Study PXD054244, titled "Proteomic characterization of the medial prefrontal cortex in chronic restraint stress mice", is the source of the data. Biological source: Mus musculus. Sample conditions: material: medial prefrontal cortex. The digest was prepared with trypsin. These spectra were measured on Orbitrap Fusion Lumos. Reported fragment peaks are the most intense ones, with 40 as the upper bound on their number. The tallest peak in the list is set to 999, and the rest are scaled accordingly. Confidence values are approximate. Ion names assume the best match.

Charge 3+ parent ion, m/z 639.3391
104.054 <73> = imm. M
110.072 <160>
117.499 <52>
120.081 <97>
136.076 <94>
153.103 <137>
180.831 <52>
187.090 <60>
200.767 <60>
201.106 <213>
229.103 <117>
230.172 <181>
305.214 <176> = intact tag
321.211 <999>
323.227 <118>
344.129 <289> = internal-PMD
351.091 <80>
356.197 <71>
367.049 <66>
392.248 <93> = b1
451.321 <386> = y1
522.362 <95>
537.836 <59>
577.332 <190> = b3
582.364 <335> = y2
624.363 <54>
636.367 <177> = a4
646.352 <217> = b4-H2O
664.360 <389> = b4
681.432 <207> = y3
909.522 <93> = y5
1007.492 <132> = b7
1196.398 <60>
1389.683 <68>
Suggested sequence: [TMTpro]-SQGSPMDPMVMK[TMTpro] (very high)
PTMs: a TMTpro tag on the N-terminus and a TMTpro tag on K12 | Monoisotopic mass: 1914.9863 Da | Share of listed intensity explained: 49% | Bonds covered: 7 of 11 | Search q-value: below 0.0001 | Source protein: AT-rich interactive domain-containing protein 1B (Arid1b, E9Q4N7) | Residues: 587-598 | Order not shown by the fragments: Q2-G3, P5-D7, P8-M9